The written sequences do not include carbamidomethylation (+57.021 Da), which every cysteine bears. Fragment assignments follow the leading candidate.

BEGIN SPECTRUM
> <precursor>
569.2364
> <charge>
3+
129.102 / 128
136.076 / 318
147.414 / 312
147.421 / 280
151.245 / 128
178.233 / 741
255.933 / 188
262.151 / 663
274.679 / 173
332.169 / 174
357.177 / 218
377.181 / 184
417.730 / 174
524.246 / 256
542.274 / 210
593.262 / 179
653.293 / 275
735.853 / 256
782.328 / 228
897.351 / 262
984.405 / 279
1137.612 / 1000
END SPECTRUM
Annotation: 262.151 -> y2; 984.405 -> y8; 653.293 -> y5; 897.351 -> y7; 524.246 -> y4; 782.328 -> y6; 377.181 -> y3; 593.262 -> b6
Peptide call: SHDGPVESDEEFDSR
Estimated confidence: 99%
Could also be: none
Mods: none
Chemical formula: C69H100N20O31
Monoisotopic mass: 1704.6863 Da
Mass error: +0.6 ppm
Backbone bonds with an ion: 8 of 14
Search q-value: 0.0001
Protein: Cytochrome c oxidase subunit 5A, mitochondrial (LOC113502157, A0A7E5WF97)
Protein's organism: Trichoplusia ni
Observed mass: 1704.687 Da
Stretches of unproven order: S1-V6, S14-R15

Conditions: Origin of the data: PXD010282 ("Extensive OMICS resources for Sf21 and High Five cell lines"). Species in the dataset: Spodoptera frugiperda and Trichoplusia ni. Experimental condition: strain: High Five; material: cells; extract: tryptic peptides, high pH reversed-phase prefractionated; method: MaxQuant Andromeda peak list, HCD FTMS. The peptides result from digestion with trypsin. Peaks come from MaxQuant's processed lists, in which most multiply charged fragments are given as 1+.